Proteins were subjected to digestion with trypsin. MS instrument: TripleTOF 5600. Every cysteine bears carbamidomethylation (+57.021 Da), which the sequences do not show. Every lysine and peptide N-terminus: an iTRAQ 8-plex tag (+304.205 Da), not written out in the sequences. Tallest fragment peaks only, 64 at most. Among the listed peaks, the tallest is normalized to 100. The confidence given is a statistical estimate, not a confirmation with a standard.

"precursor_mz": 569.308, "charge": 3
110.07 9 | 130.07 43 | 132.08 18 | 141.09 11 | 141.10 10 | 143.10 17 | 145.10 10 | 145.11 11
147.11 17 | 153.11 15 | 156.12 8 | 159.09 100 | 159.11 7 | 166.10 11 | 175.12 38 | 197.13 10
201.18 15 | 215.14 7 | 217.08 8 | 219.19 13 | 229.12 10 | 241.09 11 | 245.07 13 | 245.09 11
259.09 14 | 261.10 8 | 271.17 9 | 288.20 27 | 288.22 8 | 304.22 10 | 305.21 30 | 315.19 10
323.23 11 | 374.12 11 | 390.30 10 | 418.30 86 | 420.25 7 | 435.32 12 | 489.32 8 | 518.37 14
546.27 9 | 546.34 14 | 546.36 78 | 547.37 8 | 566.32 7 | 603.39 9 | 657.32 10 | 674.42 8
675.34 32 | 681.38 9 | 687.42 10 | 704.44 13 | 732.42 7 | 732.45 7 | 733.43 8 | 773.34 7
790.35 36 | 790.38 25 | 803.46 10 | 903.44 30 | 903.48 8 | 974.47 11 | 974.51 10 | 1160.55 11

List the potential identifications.
LQWAIDEEELR
Probability correct: 99%

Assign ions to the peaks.
y1 (175.12); y2 (288.20); y5 (675.34); y6 (790.35); y7 (903.44); y8 (974.47); y9 (1160.55); b1 (418.30); b2 (546.36); b3 (732.42); b4 (803.46); y2-NH3 (271.17); y5-H2O (657.32); y6-NH3 (773.34); a1 (390.30); a2 (518.37); a3 (704.44); internal ID (229.12); internal DEE (374.12); Imm-W (159.09); intact tag (305.21)

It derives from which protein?
Pleckstrin and Sec7 domain containing (PSD, A0ABI7X9S0), residues 710 to 720.